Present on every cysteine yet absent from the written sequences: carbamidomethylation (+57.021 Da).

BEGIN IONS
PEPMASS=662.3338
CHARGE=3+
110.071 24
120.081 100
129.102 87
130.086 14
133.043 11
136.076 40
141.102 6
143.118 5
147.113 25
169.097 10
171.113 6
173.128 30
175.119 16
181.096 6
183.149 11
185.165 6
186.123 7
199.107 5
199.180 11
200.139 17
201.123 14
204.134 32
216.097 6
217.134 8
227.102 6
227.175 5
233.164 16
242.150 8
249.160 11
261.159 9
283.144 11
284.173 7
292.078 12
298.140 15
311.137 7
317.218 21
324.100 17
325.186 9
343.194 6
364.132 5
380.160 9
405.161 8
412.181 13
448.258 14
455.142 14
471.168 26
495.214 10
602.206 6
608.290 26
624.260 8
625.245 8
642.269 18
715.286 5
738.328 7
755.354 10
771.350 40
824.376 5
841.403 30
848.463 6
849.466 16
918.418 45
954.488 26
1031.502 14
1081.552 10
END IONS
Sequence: AKPAENTEIIFYCMIGK
P(correct): 0.99
Chemical formula: C89H141N21O26S2 | Theoretical neutral mass: 1983.9798 Da | Precursor mass error: -0.1 ppm | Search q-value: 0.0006
Annotation:
- F immonium, 120.081
- y1-H2O, 129.102
- y1-NH3, 130.086
- C(cam) immonium, 133.043
- Y immonium, 136.076
- int. PA-CO, 141.102
- int. IG-CO, 143.118
- y1, 147.113
- int. PA, 169.097
- int. IG, 171.113
- y2-H2O, 186.123
- int. II-CO, 199.180
- b2, 200.139
- y2, 204.134
- int. NT, 216.097
- int. II, 227.175
- int. IF-CO, 233.164
- int. IF, 261.159
- int. FY-CO, 283.144
- int. CM, 292.078
- int. PAE, 298.140
- int. FY, 311.137
- y3, 317.218
- int. YC, 324.100
- int. CMI, 405.161
- int. PAEN, 412.181
- y4, 448.258
- int. YCM, 455.142
- int. FYC, 471.168
- int. FYCM, 602.206
- y5, 608.290
- int. PAENTE, 642.269
- y6, 771.350
- b8-NH3, 824.376
- b8, 841.403
- y7, 918.418
- b9, 954.488
- y8, 1031.502

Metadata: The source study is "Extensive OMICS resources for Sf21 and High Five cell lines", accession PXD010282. Species listed for the study: Spodoptera frugiperda and Trichoplusia ni. Experimental condition: strain: Sf21; material: cells; extract: tryptic peptides, high pH reversed-phase prefractionated; method: MaxQuant Andromeda peak list, HCD FTMS. Protease used: trypsin. Multiply charged fragments may be listed at their singly charged m/z, since the data were charge-deconvoluted.